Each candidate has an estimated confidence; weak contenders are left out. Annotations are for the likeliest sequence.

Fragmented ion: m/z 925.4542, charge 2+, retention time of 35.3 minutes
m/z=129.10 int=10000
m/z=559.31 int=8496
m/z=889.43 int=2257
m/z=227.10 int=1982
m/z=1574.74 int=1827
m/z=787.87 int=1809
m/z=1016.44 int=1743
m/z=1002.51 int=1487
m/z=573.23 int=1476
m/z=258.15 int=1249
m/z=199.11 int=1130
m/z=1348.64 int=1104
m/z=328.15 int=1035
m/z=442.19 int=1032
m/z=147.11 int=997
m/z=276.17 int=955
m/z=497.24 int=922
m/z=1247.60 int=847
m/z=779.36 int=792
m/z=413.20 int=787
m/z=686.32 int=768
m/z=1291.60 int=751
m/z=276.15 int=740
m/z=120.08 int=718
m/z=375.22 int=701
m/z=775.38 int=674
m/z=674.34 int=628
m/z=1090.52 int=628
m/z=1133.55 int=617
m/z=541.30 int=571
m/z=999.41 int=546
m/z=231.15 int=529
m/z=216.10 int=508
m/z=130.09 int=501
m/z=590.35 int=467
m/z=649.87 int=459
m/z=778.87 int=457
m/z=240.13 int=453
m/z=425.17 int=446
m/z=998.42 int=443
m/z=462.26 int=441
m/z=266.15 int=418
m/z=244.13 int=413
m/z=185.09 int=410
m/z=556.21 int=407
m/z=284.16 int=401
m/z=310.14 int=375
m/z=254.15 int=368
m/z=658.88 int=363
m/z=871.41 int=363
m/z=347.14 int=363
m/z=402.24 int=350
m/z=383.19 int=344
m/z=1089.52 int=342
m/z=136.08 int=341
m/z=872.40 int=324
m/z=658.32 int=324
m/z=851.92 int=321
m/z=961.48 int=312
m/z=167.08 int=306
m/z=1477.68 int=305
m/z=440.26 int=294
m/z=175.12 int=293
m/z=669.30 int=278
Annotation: y1 (147.11), y2 (276.15), y3 (375.22), y4 (462.26), y5 (559.31), y6 (674.34), y7 (775.38), y8 (889.43), y9 (1002.51), y10 (1133.55), y11 (1247.60), y12 (1348.64), y13 (1477.68), y15²⁺ (851.92), b2 (276.17), b8 (961.48), b11 (1291.60), b14 (1574.74), b14²⁺ (787.87), y1-H2O (129.10), y1-NH3 (130.09), y2-H2O (258.15), y5-H2O (541.30), y8-H2O (871.41), y8-NH3 (872.40), b12-NH3²⁺ (686.32), b14-H2O²⁺ (778.87), b14-NH3²⁺ (779.36), int(PS-H2O) (167.08), int(PS) (185.09), int(PE-CO) (199.11), int(TN) (216.10), int(PE) (227.10), int(PSV-H2O) (266.15), int(PSV) (284.16), int(PET-H2O) (310.14), int(PET) (328.15), int(TNM) (347.14), int(PSVE) (413.20), int(PETN) (442.19), int(PETNM) (573.23), immonium F (120.08)
Possible peptides: {"FKPETNMINTDPSVEK": "very high, 99%"}
Formula: C80H128N20O28S; Cleavages seen: 15 of 15; From protein: LD14924p (Nxf3, Q8IQK4); Species: Drosophila melanogaster

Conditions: The sample material stems from Drosophila melanogaster. Ovaries from about 100 w1118 flies lysed in RIPA buffer, Nxf3 immunoprecipitated with an antibody on protein A/G magnetic beads, trypsin-digested on beads, analysed on a Q Exactive HF and searched with SequestHT in Proteome Discoverer 2.2. The sample: strain: w1118; material: ovary; genotype: wild type (control); time: 3-5 days old; treatment: Nxf3 immunoprecipitation; extract: anti-Nxf3 immunoprecipitate, on-bead trypsin digest. Peptides were generated by digestion with trypsin. The instrument in this experiment was Q Exactive HF; ions were fragmented by HCD.